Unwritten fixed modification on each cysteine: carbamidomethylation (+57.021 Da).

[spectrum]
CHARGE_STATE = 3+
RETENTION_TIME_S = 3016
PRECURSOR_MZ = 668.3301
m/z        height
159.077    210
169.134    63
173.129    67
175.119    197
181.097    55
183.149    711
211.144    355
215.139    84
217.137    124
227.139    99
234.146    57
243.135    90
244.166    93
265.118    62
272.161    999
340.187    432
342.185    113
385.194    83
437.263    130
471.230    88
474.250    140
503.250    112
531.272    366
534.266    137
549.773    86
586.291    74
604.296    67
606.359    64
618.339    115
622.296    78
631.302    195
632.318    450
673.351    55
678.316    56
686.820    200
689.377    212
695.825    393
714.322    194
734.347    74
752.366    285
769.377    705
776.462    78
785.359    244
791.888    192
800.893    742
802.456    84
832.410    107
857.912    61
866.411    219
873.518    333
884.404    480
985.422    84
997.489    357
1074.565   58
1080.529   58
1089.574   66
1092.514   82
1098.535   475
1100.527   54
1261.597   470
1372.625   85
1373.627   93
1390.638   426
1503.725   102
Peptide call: TGIMP[Oxidation]IEFTLDHTGPMAR
Confidence: weak
Could also be: TGIM[Oxidation]PIEFTLDHTGPMAR (weak); TGIMPIEFTLDH[Oxidation]TGPMAR (very weak)
Localization is not certain.
Observed mass: 2001.968 Da
Peak labels under the best match:
159.08: b2
175.12: y1
215.14: int TL
227.14: int P[Oxidation]I
243.14: int IE
244.17: a3
272.16: b3
385.19: y7^2
474.25: y4
503.25: int P[Oxidation]IEF
531.27: y5
549.77: y10^2
604.30: int P[Oxidation]IEFT
632.32: y6
769.38: y7
791.89: y14-H2O^2
800.89: y14^2
866.41: y15^2
884.40: y8
997.49: y9
1080.53: y10-H2O
1098.54: y10

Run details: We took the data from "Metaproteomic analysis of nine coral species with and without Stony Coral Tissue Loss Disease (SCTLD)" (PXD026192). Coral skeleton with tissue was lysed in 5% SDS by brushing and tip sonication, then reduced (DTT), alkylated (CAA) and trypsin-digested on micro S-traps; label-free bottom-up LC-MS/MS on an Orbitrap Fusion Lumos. The sample was digested using trypsin. Instrument | Orbitrap Fusion Lumos.